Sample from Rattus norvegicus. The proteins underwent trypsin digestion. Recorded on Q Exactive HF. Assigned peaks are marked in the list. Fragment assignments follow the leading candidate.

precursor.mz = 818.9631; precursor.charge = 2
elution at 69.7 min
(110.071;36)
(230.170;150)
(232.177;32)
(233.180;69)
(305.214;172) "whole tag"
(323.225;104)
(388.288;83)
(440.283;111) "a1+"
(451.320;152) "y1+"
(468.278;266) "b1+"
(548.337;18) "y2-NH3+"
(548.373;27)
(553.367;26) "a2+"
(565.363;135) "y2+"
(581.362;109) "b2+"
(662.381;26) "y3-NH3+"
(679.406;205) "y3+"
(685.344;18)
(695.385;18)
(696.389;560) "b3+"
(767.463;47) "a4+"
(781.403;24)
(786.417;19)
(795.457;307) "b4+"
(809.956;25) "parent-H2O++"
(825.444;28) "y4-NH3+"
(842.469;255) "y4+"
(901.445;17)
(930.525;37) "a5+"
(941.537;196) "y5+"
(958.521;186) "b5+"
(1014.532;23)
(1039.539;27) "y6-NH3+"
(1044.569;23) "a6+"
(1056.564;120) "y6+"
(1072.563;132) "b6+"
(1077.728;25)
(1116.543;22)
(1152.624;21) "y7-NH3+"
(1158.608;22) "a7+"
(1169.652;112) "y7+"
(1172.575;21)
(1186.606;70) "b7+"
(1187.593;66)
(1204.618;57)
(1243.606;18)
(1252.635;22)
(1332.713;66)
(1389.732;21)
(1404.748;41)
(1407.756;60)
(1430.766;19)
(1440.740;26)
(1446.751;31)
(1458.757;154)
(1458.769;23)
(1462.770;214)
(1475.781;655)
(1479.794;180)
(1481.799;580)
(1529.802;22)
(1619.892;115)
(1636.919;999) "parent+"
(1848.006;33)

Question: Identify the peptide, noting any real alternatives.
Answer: (tmtpro)-YLDVYNNK(tmtpro)
Estimated confidence: 99%

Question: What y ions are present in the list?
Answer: y1, y2, y3, y4, y5, y6 and y7.

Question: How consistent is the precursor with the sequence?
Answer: Against the calculated m/z of 818.9632, the error is -0.1 ppm.

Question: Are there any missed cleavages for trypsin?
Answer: Zero missed sites.